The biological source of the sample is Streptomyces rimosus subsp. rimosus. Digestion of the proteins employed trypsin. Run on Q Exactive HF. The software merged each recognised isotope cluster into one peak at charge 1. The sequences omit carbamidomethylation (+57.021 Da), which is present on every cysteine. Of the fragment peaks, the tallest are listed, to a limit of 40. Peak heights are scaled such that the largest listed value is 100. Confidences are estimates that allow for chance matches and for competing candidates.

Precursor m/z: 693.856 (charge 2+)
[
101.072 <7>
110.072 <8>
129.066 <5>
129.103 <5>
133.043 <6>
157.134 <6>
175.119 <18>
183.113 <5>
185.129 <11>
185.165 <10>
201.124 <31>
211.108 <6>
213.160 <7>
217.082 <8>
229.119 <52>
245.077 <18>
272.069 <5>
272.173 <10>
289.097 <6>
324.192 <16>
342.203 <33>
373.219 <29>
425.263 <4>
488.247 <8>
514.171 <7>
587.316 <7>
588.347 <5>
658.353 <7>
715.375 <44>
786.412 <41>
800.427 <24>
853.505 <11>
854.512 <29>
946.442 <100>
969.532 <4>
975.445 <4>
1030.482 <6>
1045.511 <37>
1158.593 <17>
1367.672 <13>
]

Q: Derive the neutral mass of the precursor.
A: From (m/z − 1.00728) × 2 we get 1385.697 Da.

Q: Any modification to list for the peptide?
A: Negative.

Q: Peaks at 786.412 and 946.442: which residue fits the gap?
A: Between the peaks lies a gap of 160.030, matching cysteine (C) with carbamidomethylation, for which the residue mass is 160.031.

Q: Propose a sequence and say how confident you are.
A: EVLVCAGAVDTPR [0.99]

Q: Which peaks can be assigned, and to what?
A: 175.119 (y1) | 272.173 (y2) | 373.219 (y3) | 488.247 (y4) | 587.316 (y5) | 658.353 (y6) | 715.375 (y7) | 786.412 (y8) | 946.442 (y9) | 1045.511 (y10) | 1158.593 (y11) | 229.119 (b2) | 342.203 (b3) | 211.108 (b2-H2O) | 324.192 (b3-H2O) | 201.124 (a2) | 101.072 (int AG-CO) | 129.066 (int AG) | 185.165 (int VL-CO) | 213.160 (int VL) | 217.082 (int DT) | 289.097 (int CAG) | 133.043 (Imm-C(cam))

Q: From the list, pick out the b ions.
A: b2 and b3.

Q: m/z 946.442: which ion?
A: What appears at m/z 946.442 is y9, namely the last 9 residues (CAGAVDTPR), charge 1+.

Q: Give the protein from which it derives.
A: Choline oxidase (codA, A0ABY3YZV9), residues 241 to 253.